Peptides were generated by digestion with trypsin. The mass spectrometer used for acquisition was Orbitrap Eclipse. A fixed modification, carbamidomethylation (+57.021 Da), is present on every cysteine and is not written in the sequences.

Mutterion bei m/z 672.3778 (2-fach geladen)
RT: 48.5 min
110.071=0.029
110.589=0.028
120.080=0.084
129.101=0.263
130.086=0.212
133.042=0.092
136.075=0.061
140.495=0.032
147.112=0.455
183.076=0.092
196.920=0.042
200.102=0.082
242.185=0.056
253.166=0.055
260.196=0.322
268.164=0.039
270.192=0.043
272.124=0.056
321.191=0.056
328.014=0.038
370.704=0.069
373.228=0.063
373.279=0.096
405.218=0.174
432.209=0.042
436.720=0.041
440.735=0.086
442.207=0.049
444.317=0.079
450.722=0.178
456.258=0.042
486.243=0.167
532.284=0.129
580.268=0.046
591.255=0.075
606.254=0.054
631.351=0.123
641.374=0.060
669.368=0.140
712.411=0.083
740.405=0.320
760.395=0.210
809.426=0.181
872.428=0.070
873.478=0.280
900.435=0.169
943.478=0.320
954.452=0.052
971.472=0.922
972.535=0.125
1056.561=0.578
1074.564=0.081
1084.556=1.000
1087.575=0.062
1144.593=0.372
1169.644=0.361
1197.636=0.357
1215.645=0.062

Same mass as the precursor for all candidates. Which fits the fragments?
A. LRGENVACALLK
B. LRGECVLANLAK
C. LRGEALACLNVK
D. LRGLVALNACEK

Answer: A

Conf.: 0.99
Peak annotations:
129.101: y1-H2O+
130.086: y1-NH3+
133.042: imm(C(cam))
147.112: y1+
242.185: y2-H2O+
253.166: b2-NH3+
260.196: y2+
270.192: b2+
370.704: b7++
373.279: y3+
442.207: b8-NH3++
444.317: y4+
450.722: b8++
456.258: b4+
486.243: b9++
641.374: a6+
669.368: b6+
712.411: a7+
740.405: b7+
900.435: b8+
943.478: a9+
954.452: b9-NH3+
971.472: b9+
1056.561: y10-H2O+
1074.564: y10+
1084.556: b10+
1169.644: a11+
1197.636: b11+
Looks chimeric with: AQGDVLEVAAGTGR [z=2] - b2+ 200.102, y6+ 532.284, y7+ 631.351, y8+ 760.395, y9+ 873.478, y11+ 1087.575, y12+ 1144.593